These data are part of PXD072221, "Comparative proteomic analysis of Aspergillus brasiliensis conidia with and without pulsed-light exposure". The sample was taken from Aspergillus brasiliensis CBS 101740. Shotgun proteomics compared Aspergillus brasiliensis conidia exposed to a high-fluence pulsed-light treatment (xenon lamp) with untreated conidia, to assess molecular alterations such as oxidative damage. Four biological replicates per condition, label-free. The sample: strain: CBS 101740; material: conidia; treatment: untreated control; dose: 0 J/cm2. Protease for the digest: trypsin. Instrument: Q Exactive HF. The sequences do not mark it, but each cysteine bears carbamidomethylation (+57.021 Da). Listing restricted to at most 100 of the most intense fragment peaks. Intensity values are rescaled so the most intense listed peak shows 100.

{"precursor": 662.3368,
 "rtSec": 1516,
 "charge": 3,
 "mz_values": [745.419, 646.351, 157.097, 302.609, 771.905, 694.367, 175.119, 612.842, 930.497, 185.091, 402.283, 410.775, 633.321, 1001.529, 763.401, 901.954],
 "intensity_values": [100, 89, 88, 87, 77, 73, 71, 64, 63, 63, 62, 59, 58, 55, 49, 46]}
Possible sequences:
1. SPEEGVKEQAGQVEDKVR (prob. 90%)
Formula: C82H137N25O32 | Error: +1.2 ppm | Explained intensity: 70% | Residues whose order the peaks leave open: G5-Q9, G11-Q12, E14-D15, K16-V17
What each peak is:
157.097  a2
175.119  y1
185.091  b2
402.283  y3
633.321  y17+++
646.351  y5
745.419  y6
763.401  y14-NH3++
771.905  y14++
930.497  y8
1001.529  y9